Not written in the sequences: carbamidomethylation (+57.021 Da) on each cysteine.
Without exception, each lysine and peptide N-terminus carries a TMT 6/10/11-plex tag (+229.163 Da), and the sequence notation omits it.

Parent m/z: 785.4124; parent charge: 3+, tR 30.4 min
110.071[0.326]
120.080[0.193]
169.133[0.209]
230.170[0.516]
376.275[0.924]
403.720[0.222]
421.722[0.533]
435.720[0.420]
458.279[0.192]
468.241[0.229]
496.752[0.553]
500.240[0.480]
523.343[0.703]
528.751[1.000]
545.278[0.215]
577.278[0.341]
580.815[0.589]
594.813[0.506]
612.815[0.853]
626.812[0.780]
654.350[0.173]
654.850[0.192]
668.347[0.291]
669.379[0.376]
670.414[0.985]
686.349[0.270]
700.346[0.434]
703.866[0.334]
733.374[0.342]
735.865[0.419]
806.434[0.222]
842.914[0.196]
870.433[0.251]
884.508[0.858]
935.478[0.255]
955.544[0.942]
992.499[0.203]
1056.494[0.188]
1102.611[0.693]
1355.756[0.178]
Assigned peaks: 110.071 imm. H; 120.080 imm. F; 230.170 whole tag; 376.275 y1+; 435.720 b5++; 500.240 b6++; 523.343 y2+; 528.751 b7++; 577.278 b8++; 626.812 b9++; 669.379 y10-H2O++; 670.414 y3+; 700.346 b10++; 733.374 b4+; 735.865 b11++; 806.434 b5-CH4SO+; 842.914 b13++; 870.433 b5+; 884.508 y5+; 935.478 b6-CH4SO+; 955.544 y6+; 992.499 b7-CH4SO+; 1056.494 b7+; 1102.611 y7+; 1355.756 y10+
Proposed peptide: VQM(+15.99)EHEGPVFAVDFFK, confident
Mods: oxidation on M3
Elemental formula: C104[13C]8H166N22[15N]2O29S
Calculated monoisotopic mass: 2353.2182 Da
Mass error: -1.2 ppm
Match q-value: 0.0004
Neutral mass: 2353.215 Da
Order not shown by the fragments: V1-E4, V12-D13

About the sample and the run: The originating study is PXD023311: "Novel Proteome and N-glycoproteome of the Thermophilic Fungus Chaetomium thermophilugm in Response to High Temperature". This sample is of Thermochaetoides thermophila origin. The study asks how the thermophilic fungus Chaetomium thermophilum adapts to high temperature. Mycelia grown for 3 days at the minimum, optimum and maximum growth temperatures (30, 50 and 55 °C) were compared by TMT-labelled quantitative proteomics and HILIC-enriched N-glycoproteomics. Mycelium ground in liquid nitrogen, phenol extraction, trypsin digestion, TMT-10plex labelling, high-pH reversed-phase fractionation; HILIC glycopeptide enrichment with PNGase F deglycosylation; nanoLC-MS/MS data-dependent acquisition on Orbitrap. Recorded for this sample: strain: CGMCC 3.17990; material: mycelium; medium: CCM medium; time: 3 days growth; temperature: 30, 50 and 55 °C mixed in one TMT set; fraction: 2. Digestion protease: trypsin. For these measurements the instrument was Q Exactive Plus and fragmentation was done by HCD.